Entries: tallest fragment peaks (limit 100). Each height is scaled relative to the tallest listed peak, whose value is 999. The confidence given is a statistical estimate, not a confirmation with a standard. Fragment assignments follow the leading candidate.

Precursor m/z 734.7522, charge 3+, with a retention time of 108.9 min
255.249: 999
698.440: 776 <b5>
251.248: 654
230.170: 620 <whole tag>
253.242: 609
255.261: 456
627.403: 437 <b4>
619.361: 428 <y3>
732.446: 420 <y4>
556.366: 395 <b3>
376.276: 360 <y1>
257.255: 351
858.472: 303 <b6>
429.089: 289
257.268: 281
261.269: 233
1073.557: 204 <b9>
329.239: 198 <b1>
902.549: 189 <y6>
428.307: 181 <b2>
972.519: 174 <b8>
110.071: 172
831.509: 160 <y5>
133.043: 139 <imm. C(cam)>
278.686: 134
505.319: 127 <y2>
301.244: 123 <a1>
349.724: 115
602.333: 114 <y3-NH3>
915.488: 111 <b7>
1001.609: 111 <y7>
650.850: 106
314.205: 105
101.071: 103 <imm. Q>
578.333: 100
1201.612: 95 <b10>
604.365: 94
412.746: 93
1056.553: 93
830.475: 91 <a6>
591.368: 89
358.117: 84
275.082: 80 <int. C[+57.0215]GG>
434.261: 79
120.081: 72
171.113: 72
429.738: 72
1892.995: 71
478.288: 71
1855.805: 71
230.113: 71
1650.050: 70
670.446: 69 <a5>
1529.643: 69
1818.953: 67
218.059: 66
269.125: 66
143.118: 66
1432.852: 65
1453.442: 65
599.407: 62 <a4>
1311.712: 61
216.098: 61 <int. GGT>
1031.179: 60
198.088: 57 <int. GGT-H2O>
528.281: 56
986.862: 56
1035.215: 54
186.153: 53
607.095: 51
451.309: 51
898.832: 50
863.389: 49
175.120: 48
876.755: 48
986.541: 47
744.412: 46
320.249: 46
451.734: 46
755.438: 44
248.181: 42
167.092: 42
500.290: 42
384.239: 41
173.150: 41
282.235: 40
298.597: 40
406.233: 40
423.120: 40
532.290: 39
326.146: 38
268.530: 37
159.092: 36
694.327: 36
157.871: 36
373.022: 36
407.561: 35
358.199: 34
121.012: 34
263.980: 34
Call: [+229.1629]-VVQAAC[+57.0215]GGTQVAVLNEK[+229.1629]
How sure: firm, 99%
Chemical formula: C89[13C]8H166N24[15N]2O29S | Share of listed intensity explained: 44% | Protein match: RCC1 like (A0A3Q2CFD9) | Species: Cyprinodon variegatus | Residues whose order the peaks leave open: none

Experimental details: The sample was sourced from Cyprinodon variegatus. Experimental condition: run type: fraction series; material: liver; sex: male; TMT mix: 5 ethinyl estradiol 100 ng/L pools and 5 solvent control (DMSO) pools; time: 7 days exposure. Cleavage enzyme: trypsin. Instrument used: LTQ Orbitrap Elite.